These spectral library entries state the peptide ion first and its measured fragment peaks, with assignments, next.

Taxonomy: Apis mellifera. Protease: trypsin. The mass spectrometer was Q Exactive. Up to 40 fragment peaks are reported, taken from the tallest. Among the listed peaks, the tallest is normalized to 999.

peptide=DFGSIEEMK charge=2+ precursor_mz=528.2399
110.071:95
120.081:601 "immonium F"
129.102:518 "y1-18"
130.086:198 "y1-17"
136.076:284
147.113:316 "y1"
175.086:163
175.118:127
187.144:97
201.123:721
212.102:106
215.139:124
235.107:999 "a2"
240.098:83
243.134:192
244.093:126
244.165:232
263.103:102 "b2"
267.115:121
272.171:169
278.152:131 "y2"
310.176:329
354.164:95
357.176:95
374.176:90
389.186:106 "y3-18"
433.189:93
471.216:90
482.222:201
536.236:109 "y4"
576.289:93
613.266:189
649.316:84 "y5"
683.341:189
689.375:83
716.370:84
760.410:195
793.375:443 "y7"
827.466:229
973.492:145
Confidence in the match: confident, 99%